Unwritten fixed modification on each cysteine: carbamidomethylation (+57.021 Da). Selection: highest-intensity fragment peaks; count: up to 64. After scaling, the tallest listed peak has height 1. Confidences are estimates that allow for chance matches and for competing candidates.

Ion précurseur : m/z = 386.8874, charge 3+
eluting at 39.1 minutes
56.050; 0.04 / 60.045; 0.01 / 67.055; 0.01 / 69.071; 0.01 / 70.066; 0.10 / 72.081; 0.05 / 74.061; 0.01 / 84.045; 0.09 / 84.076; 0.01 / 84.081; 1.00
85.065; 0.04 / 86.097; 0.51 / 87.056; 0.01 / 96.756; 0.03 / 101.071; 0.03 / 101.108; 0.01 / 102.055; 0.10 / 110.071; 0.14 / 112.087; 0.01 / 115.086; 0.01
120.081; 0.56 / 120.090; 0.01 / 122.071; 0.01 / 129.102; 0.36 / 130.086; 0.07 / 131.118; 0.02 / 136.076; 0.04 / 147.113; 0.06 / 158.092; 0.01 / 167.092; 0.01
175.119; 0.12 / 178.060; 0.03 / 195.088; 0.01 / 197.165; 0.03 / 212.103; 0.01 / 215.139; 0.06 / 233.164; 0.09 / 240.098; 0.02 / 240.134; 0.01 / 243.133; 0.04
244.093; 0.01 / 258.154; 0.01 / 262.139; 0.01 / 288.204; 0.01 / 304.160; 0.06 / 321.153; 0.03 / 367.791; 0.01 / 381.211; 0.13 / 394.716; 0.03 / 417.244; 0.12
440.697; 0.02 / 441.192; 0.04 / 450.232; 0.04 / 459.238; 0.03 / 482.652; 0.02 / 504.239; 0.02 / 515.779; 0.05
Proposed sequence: KLENEKLER
Confidence in the match: 99%
Close rivals: nothing close
Modifications: none
Calculated mass: 1157.6404 Da
Bond coverage: 6 of 8
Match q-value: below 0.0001
Source protein: Acetyl-CoA carboxylase (TRIADDRAFT_22916, B3RSH2)
Residues: 2045-2053
Order taken from the database: N4-K6
Explained peaks: 84.045 (immonium E-18), 84.081 (immonium K-17), 86.097 (immonium L/I), 87.056 (immonium N), 101.108 (a1), 102.055 (immonium E), 112.087 (immonium R-17), 158.092 (y1-17), 175.119 (y1), 304.160 (y2), 381.211 (parent-17^3+), 394.716 (y6^2+), 417.244 (y3), 450.232 (y7-18^2+), 459.238 (y7^2+), 515.779 (y8^2+)

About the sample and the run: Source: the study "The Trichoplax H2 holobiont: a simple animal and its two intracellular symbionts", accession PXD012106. Organism of origin: Trichoplax sp. H2. Experimental condition: material: whole animals. Enzyme used for proteolysis: trypsin. The measurements used Q Exactive as the mass spectrometer and HCD for fragmentation.